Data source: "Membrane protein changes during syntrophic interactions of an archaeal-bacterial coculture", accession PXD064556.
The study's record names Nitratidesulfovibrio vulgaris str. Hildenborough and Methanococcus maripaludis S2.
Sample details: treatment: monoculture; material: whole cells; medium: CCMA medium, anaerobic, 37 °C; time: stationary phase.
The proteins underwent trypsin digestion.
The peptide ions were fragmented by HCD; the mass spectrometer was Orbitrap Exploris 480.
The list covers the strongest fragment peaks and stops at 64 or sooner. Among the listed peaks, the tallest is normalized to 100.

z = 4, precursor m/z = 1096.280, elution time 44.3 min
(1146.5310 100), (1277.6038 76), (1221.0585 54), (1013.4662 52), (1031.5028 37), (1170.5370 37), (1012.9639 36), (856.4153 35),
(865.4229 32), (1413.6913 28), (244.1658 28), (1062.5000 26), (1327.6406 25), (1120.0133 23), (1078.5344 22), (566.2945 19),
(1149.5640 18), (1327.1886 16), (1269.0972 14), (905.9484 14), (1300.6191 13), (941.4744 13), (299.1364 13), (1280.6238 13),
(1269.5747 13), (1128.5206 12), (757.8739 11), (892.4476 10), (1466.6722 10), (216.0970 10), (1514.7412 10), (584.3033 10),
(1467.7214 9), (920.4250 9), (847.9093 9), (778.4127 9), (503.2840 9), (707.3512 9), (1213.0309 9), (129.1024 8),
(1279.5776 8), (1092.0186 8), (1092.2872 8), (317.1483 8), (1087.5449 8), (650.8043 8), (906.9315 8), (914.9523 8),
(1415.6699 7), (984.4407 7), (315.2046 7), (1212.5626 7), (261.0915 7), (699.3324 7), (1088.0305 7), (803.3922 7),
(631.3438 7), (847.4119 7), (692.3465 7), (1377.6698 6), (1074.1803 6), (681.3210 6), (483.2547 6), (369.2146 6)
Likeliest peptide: EMMAALREVDPGLTNTVLTTDVGQNQMWMAHYFQTSAPK
ID confidence: 99%
PTMs: none | Cleavages seen: 27 of 38 | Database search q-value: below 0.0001 | Protein: Acetolactate synthase (ilvB, Q6LZH8) | Position in protein: 373-411 | Order not shown by the fragments: E1-M2, M3-R7, E8-V9, P11-G12, N25-W28, P38-K39
Labelled peaks:
(1146.5310 100) b10, (1277.6038 76) y22^2, (1221.0585 54) y21^2, (1013.4662 52) y17^2+i, (1031.5028 37) b9, (1170.5370 37) y20^2, (1012.9639 36) y17^2, (856.4153 35) b16-H2O^2,
(865.4229 32) b16^2, (1413.6913 28) b13, (244.1658 28) y2, (1062.5000 26) y18^2, (1327.6406 25) b35^3, (1120.0133 23) y19^2, (1078.5344 22) y9, (566.2945 19) unknown,
(1149.5640 18) y10, (1327.1886 16) unknown, (1269.0972 14) y22-NH3^2, (905.9484 14) b17-H2O^2, (1300.6191 13) b12, (941.4744 13) y8, (299.1364 13) internal TNT-H2O, (1280.6238 13) y11,
(1269.5747 13) unknown, (1128.5206 12) b10-H2O, (757.8739 11) b14^2, (892.4476 10) unknown, (1466.6722 10) unknown, (216.0970 10) internal TN, (1514.7412 10) b14, (584.3033 10) internal PGLTNT,
(1467.7214 9) unknown, (920.4250 9) y15^2, (847.9093 9) unknown, (778.4127 9) y7, (503.2840 9) y5, (707.3512 9) b13^2, (1213.0309 9) unknown, (129.1024 8) y1-H2O,
(1279.5776 8) unknown, (1092.0186 8) prec-NH3^4, (1092.2872 8) unknown, (317.1483 8) internal TNT, (1087.5449 8) unknown, (650.8043 8) b12^2, (906.9315 8) unknown, (914.9523 8) b17^2,
(1415.6699 7) unknown, (984.4407 7) y16^2, (315.2046 7) y3, (1212.5626 7) unknown, (261.0915 7) b2, (699.3324 7) unknown, (1088.0305 7) unknown, (803.3922 7) b7,
(631.3438 7) y6, (847.4119 7) unknown, (692.3465 7) unknown, (1377.6698 6) y24^2, (1074.1803 6) unknown, (681.3210 6) unknown, (483.2547 6) internal PGLTN, (369.2146 6) internal PGLT